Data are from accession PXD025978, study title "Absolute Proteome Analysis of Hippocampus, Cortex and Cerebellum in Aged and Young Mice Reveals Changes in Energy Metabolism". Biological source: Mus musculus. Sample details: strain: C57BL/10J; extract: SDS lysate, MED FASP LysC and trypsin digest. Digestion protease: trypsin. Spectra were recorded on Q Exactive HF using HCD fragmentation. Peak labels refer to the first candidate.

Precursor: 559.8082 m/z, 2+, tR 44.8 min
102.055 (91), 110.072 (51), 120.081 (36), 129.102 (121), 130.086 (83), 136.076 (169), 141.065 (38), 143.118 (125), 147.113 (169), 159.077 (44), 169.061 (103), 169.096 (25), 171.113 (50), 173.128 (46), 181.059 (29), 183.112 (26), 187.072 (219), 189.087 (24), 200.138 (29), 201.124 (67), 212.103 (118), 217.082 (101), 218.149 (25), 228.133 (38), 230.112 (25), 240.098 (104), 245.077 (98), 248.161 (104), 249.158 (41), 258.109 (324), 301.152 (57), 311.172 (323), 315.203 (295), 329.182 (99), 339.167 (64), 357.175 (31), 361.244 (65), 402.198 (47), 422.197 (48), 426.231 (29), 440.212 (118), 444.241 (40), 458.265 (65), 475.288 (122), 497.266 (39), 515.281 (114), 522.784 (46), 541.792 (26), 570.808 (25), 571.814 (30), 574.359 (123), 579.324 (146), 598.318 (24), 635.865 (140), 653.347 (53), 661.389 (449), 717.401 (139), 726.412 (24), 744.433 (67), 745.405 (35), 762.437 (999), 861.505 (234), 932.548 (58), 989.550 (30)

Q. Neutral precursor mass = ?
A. Neutral mass = 2 × (m/z − 1.00728) = 1117.602 Da.

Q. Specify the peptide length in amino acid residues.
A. The peptide has 11 residues.

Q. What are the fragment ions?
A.
m/z 147.11: y1
m/z 248.16: y2
m/z 361.24: y3
m/z 475.29: y4
m/z 574.36: y5
m/z 661.39: y6
m/z 762.44: y7
m/z 861.51: y8
m/z 932.55: y9
m/z 187.07: b2
m/z 258.11: b3
m/z 357.18: b4
m/z 129.10: y1-H2O
m/z 130.09: y1-NH3
m/z 458.27: y4-NH3
m/z 744.43: y7-H2O
m/z 745.41: y7-NH3
m/z 169.06: b2-H2O
m/z 240.10: b3-H2O
m/z 339.17: b4-H2O
m/z 440.21: b5-H2O
m/z 102.06: a1
m/z 159.08: a2
m/z 230.11: a3
m/z 329.18: a4
m/z 143.12: int AV-CO
m/z 171.11: int AV
m/z 173.13: int VT-CO
m/z 183.11: int VT-H2O
m/z 189.09: int TS
m/z 200.14: int NL-CO
m/z 201.12: int VT
m/z 228.13: int NL
m/z 301.15: int SVN
m/z 402.20: int TSVN

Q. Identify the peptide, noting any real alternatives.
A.
#1 EGAVTSVNLTK, very strong, 99%

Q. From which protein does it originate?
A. Aminoacylase-1 (Acy1, Q99JW2), residues 245 to 255.

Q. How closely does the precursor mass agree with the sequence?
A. Theoretical m/z = 559.8062, thus error = +3.5 ppm.

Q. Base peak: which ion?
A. Peak at m/z 762.437, assigned y7: the last 7 residues (TSVNLTK), charge 1+.